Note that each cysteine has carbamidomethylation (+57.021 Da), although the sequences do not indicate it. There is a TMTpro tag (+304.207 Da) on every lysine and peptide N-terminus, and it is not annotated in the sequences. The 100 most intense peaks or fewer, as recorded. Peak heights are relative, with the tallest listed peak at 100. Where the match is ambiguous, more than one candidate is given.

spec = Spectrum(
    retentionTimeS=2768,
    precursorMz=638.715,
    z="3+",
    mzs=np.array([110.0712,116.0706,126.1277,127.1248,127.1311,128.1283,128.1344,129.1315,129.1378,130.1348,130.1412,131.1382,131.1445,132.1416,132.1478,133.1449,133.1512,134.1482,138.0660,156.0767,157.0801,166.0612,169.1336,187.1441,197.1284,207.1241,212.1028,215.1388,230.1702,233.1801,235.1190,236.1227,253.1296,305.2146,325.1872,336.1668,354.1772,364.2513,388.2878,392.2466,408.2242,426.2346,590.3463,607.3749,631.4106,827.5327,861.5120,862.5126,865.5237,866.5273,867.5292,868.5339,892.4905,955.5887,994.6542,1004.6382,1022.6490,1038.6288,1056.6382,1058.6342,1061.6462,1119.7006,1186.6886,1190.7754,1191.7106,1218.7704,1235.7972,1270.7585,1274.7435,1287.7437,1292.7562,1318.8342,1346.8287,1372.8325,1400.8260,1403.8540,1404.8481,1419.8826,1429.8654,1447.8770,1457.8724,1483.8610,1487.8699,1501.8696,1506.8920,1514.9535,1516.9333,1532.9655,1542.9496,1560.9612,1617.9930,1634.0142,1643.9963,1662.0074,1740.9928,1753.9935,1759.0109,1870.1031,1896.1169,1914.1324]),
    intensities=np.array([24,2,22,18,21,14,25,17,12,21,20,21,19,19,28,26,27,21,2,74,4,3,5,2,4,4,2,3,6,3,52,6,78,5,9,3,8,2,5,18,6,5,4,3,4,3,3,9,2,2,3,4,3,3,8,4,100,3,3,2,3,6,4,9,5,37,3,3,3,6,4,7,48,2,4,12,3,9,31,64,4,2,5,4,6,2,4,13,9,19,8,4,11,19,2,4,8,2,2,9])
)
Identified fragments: b4 1022.6490, y2 253.1296, y1 156.0767, b8 1447.8770, y2-H2O 235.1190, b7 1346.8287, b6 1218.7704, b8-H2O 1429.8654, tag reporter 132.1478, tag reporter 133.1512, tag reporter 133.1449, tag reporter 128.1344, immonium H 110.0712, tag reporter 126.1277, tag reporter 131.1382, tag reporter 134.1482, tag reporter 130.1348, tag reporter 127.1311, tag reporter 130.1412, b9 1560.9612, tag reporter 132.1416, b10 1662.0074, tag reporter 131.1445, b1 392.2466, tag reporter 127.1248, tag reporter 129.1315, tag reporter 128.1283, a9 1532.9655, tag reporter 129.1378, b10-H2O 1643.9963, b9-H2O 1542.9496, a8 1419.8826, int(PVQ) 325.1872, a6 1190.7754, prec 1914.1324, y3 354.1772, a4 994.6542, a7 1318.8342, y2-H2O isotope 236.1227, b5 1119.7006, cleaved tag 305.2146, int(PVQT) 426.2346, int(PV-CO) 169.1336, int(PTK) 631.4106, y1 isotope 157.0801, b4-H2O 1004.6382, b3 590.3463, int(PV) 197.1284, a10 1634.0142, int(PTKPVQ) 955.5887, y3-H2O 336.1668, y8 892.4905, int(TI) 215.1388, int(PTKPV) 827.5327, int(TI-CO) 187.1441, y1-H2O 138.0660, a1 364.2513
Best match: SPTKPVQTITPH
Conf.: very strong
Modified residues: only the fixed ones
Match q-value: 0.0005
Protein match: Syntaxin-binding protein 5 (Stxbp5, Q9WU70)
Protein positions: 269-280
Taxon: Rattus norvegicus
Precursor neutral mass: 1913.123 Da
Stretches of unproven order: P2-T3

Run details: Taxon: Rattus norvegicus. Proteolysis was carried out with trypsin. Instrument: Q Exactive HF.